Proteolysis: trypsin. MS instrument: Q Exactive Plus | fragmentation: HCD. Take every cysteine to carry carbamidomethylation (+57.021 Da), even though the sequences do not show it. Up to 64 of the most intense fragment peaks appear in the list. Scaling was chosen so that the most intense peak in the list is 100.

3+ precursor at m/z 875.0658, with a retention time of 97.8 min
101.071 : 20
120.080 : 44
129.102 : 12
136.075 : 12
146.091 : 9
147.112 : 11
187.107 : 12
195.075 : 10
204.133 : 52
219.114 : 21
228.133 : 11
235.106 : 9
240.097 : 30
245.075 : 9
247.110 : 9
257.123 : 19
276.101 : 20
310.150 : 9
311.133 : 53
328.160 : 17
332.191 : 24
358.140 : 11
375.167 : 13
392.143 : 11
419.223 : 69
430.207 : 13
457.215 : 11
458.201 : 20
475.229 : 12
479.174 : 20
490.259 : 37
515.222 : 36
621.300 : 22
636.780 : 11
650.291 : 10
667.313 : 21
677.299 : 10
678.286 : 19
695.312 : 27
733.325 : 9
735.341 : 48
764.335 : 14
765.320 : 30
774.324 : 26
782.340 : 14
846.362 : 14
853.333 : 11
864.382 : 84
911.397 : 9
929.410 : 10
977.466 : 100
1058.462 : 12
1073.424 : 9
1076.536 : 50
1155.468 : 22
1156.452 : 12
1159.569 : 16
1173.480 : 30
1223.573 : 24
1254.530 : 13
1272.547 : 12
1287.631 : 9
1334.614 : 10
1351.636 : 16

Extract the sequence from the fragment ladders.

Precursor: m/z 875.0658; charge: 3+; neutral mass: 2622.176 Da.

Beginning at water plus a proton (19.018), read the y ions from the C-terminus:
y1 147.112: +128.094 = K
y2 204.133: +57.021 = G
y3 332.191: +128.058 = Q
y4 419.223: +87.032 = S
y5 490.259: +71.036 = A
y6 621.300: +131.041 = M
y7 735.341: +114.041 = N
y8 864.382: +129.041 = E
y9 977.466: +113.084 = L/I
y10 1076.536: +99.070 = V
y11 1223.573: +147.037 = M(+15.99)
y12 1351.636: +128.063 = Q
Remainder from the last y ion to MH+: 1271.55 = an unresolved gap

b series, reading in from the N-terminus, initial value a proton (1.007):
b2 257.123: +256.116 = possibly Q + Q
b3 328.160: +71.037 = A
b4 475.229: +147.069 = F
b6 695.312: +220.083 = possibly G + Y
b7 782.340: +87.028 = S
b8 929.410: +147.070 = F
b9 1058.462: +129.052 = E
b10 1173.480: +115.018 = D
b11 1272.547: +99.067 = V

These steps get as far as (256.116 Da)AF(220.083 Da)SFEDVQM[Oxidation]VLENMASQGK, leaving the gaps open. L is written for L/I.

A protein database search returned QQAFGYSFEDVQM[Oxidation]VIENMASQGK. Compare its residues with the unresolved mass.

QQ weighs 256.117, for the gap of 256.116.
GY weighs 220.085, for the gap of 220.083.
Peptide mass: 2622.173 Da (calculated).

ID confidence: very strong, 99%
Identified fragments: y1 at 147.11; y2 at 204.13; y3 at 332.19; y4 at 419.22; y5 at 490.26; y6 at 621.30; y7 at 735.34; y8 at 864.38; y9 at 977.47; y10 at 1076.54; y11 at 1223.57; y12 at 1351.64; b2 at 257.12; b3 at 328.16; b4 at 475.23; b6 at 695.31; b7 at 782.34; b8 at 929.41; b9 at 1058.46; b10 at 1173.48; b11 at 1272.55; y1-H2O at 129.10; y2-NH3 at 187.11; y11-CH4SO at 1159.57; y12-CH4SO at 1287.63; y12-H2O(2+) at 667.31; b2-NH3 at 240.10; b3-H2O at 310.15; b3-NH3 at 311.13; b4-H2O at 457.22; b4-NH3 at 458.20; b5-NH3 at 515.22; b6-H2O at 677.30; b6-NH3 at 678.29; b7-H2O at 764.34; b7-NH3 at 765.32; b8-H2O at 911.40; b10-H2O at 1155.47; b10-NH3 at 1156.45; b11-H2O at 1254.53; a1 at 101.07; internal-M[Oxidation]V-CO at 219.11; internal-VQ at 228.13; internal-SF at 235.11; internal-ED at 245.08; internal-M[Oxidation]V at 247.11; internal-QM[Oxidation] at 276.10; internal-VQM[Oxidation] at 375.17; internal-FED at 392.14; internal-SFED at 479.17; imm. F at 120.08; imm. Y at 136.08